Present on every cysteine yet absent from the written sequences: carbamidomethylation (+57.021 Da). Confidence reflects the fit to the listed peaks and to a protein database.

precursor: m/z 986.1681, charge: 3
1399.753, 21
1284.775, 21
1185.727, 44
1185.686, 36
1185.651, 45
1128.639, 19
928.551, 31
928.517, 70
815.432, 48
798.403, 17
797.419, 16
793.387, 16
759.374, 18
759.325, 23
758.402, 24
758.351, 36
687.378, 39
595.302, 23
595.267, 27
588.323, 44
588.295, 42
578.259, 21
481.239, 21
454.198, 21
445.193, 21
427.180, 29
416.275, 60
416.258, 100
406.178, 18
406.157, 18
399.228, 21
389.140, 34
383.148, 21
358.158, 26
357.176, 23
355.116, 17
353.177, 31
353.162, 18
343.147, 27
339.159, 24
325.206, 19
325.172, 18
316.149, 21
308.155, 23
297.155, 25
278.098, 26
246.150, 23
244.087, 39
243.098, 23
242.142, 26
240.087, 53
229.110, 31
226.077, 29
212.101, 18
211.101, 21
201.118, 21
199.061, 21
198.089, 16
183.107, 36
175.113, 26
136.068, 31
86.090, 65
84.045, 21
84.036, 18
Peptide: (pyro)-QQIQNYQSDIEVQDVGTVIQVGDGIAR (highly likely, 90%)
Modified residues: cyclisation to pyroglutamate on the N-terminus | Molecular formula: C126H202N36O46 | Calculated monoisotopic mass: 2955.4574 Da | Precursor mass error: +8.5 ppm | Matched intensity: 34% | Protein match: ATP synthase subunit alpha (atpA, P37808) | Residues: 14-40
Fragment annotation: 84.05 is a1, 212.10 is a2, 316.15 is int SDI, 353.18 is b3, 357.18 is int EVQ, 358.16 is int DIE, 399.23 is y4-NH3, 416.26 is y4, 445.19 is int SDIE, 481.24 is b4, 578.26 is b5-NH3, 687.38 is y7, 758.35 is b6, 797.42 is y8-H2O, 798.40 is y8-NH3, 815.43 is y8, 928.52 is y9, 1128.64 is y11, 1185.65 is y12, 1399.75 is y14

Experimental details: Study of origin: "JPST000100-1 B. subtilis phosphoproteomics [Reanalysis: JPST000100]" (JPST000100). The sample was prepared from Bacillus subtilis. Conditions of this sample: extract: phosphopeptide enrichment. The protease here was trypsin. The mass spectrometer used for acquisition was TripleTOF 5600.